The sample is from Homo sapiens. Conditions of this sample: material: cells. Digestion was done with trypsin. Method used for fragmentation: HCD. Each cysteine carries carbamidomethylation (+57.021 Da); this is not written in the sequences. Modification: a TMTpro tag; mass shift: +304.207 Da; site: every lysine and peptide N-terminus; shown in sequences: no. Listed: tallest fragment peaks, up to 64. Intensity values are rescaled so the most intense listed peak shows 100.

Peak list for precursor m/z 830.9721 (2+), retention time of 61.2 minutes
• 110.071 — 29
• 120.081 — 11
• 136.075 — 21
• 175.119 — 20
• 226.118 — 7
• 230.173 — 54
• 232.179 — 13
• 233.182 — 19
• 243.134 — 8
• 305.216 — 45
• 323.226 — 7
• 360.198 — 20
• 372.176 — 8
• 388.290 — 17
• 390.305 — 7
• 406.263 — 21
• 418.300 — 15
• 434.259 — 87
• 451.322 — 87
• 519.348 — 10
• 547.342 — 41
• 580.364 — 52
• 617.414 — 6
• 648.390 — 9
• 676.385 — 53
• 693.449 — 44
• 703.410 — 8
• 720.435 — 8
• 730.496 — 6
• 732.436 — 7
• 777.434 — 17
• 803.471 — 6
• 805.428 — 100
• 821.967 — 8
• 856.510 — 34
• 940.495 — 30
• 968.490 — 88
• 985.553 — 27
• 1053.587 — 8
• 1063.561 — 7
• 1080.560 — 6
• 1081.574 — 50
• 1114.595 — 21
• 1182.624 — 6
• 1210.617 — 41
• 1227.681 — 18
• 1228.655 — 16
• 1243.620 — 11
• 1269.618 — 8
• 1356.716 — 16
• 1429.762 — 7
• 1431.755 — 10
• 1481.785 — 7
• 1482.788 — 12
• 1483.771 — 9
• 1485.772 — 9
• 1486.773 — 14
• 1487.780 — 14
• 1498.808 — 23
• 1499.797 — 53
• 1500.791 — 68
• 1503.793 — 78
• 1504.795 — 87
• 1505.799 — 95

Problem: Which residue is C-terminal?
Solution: Lysine (K).

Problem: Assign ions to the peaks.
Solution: {"451.322": "y1 +K", "580.364": "y2 +E", "693.449": "y3 +L", "856.510": "y4 +Y", "985.553": "y5 +E", "1114.595": "y6 +E", "1227.681": "y7 +L", "434.259": "b1 +E", "547.342": "b2 +L", "676.385": "b3 +E", "805.428": "b4 +E", "968.490": "b5 +Y", "1081.574": "b6 +L", "1210.617": "b7 +E", "1063.561": "b6-H2O", "406.263": "a1", "519.348": "a2", "648.390": "a3", "777.434": "a4", "940.495": "a5", "1053.587": "a6", "1182.624": "a7", "821.967": "precursor-H2O^2", "243.134": "internal LE", "372.176": "internal LEE", "136.075": "imm(Y)", "305.216": "cleaved tag"}

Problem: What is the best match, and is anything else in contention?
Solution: ELEEYLEK
Posterior probability: 0.99